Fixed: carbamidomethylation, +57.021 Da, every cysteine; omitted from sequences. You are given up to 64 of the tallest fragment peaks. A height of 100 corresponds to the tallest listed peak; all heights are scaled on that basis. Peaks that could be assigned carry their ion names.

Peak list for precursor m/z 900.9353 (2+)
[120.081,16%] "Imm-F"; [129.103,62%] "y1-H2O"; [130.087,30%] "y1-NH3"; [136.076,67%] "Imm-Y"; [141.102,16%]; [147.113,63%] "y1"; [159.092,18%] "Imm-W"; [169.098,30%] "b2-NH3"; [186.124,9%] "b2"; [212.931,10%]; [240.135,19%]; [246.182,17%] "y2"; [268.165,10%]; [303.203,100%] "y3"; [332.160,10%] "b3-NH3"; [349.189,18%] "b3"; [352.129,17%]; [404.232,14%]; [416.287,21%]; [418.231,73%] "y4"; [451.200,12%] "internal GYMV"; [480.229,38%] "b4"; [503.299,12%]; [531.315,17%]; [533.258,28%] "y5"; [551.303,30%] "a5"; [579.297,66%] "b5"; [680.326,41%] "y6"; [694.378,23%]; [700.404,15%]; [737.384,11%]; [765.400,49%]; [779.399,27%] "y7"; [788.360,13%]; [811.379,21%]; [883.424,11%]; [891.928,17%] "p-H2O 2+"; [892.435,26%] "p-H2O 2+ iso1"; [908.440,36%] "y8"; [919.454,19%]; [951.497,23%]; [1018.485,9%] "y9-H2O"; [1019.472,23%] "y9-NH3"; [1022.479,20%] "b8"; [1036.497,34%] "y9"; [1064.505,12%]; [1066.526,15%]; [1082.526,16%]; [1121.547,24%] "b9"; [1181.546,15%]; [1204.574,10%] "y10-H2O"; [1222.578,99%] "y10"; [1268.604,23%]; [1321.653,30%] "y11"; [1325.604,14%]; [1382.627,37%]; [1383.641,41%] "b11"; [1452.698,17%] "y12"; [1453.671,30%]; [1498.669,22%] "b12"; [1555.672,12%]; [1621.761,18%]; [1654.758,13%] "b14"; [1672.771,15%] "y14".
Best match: KGYMVWQEVFDN[Deamidated]GVK
Assignment confidence: 99%
Modifications: deamidation on N12; Theoretical neutral mass: 1799.8553 Da; Error: +0.4 ppm; Explained intensity: 70%; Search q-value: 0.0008; Protein: Beta-hexosaminidase (hexb, A0A8M2BJ34); Location: 383-397; Neutral mass: 1799.856 Da

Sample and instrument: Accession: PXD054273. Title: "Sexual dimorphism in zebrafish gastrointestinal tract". The sample was sourced from Danio rerio. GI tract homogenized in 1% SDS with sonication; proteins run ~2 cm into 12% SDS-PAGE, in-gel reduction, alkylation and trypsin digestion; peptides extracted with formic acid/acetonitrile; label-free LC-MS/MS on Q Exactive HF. The peptides result from digestion with trypsin. Precursors were fragmented using HCD; instrument: Q Exactive HF.